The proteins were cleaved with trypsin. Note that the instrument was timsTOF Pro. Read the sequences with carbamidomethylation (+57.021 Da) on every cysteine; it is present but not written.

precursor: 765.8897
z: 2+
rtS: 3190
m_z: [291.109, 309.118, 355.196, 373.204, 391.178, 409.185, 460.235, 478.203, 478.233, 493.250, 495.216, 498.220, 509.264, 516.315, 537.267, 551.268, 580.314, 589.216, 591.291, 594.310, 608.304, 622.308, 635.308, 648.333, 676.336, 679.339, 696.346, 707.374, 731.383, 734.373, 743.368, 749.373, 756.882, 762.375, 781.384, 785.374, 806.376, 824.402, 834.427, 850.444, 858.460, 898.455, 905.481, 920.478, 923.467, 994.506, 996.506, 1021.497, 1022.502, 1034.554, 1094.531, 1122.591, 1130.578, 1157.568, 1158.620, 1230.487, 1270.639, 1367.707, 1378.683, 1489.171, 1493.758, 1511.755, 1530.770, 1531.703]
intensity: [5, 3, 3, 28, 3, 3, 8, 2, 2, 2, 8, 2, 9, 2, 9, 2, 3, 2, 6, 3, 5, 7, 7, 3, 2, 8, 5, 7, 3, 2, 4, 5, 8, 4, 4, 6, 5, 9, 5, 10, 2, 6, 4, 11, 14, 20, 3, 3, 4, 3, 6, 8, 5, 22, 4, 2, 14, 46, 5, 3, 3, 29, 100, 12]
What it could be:
1. YPLYAVQWHPEK, 0.99
Modifications: none | Chemical formula: C75H103N17O18 | Error: -1.2 ppm | Cleavages seen: 9 of 11 | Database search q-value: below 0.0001 | From protein: folate gamma-glutamyl hydrolase (zgc:171566, A0A8C9XKR7) | Order not fixed by the main ion series: P10-K12
Assigned peaks: 355.196: y3-H2O+, 373.204: y3+, 537.267: b4+, 551.268: VQWH internal, 580.314: a5+, 608.304: b5+, 696.346: y5+, 707.374: b6+, 756.882: precursor-H2O++, 806.376: y6-H2O+, 824.402: y6+, 923.467: y7+, 994.506: y8+, 1021.497: b8+, 1157.568: y9+, 1270.639: y10+, 1367.707: y11+, 1530.770: precursor+